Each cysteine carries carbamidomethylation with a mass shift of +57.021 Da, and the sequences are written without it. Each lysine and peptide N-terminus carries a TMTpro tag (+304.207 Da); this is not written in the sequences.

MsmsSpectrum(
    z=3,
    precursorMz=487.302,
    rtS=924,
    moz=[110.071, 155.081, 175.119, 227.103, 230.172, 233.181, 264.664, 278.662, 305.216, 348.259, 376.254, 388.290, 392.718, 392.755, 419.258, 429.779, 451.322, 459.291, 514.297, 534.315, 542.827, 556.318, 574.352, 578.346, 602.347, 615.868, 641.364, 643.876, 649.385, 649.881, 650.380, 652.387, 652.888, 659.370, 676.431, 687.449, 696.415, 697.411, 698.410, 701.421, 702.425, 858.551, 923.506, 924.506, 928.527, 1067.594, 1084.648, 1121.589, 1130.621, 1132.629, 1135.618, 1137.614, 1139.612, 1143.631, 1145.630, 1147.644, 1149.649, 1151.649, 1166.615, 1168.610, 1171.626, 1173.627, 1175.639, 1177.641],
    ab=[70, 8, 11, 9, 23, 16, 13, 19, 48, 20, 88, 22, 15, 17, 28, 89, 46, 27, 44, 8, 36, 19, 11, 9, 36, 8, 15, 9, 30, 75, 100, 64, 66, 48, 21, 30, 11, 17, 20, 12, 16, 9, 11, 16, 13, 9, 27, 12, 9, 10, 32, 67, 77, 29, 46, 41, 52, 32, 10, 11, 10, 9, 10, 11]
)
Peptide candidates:
1) APEGPPRK (good)
Mods: only the fixed ones
Elemental formula: C53[13C]14H112N14[15N]4O17
Theoretical neutral mass: 1458.8804 Da
Precursor neutral mass: 1458.884 Da
Residues the ladder does not order: P2-E3, P5-R7
Annotated peaks: 305.216 (intact tag), 348.259 (a(1)), 376.254 (b(1)), 392.755 (y(4)-NH3²⁺), 429.779 (y(5)²⁺), 451.322 (y(1)), 534.315 (y(7)-NH3²⁺), 542.827 (y(7)²⁺), 574.352 (a(3)), 602.347 (b(3)), 641.364 (b(4)-H2O), 659.370 (b(4)), 687.449 (y(3)-NH3), 858.551 (y(5)), 1084.648 (y(7))

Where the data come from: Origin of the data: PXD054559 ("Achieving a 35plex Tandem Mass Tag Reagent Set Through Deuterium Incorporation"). Sample from Homo sapiens. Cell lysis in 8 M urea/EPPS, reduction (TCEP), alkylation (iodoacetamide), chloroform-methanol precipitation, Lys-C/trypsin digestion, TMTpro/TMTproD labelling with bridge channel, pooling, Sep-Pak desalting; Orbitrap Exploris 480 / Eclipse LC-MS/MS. Sample conditions: material: cells. Digest: trypsin. Fragmented by HCD.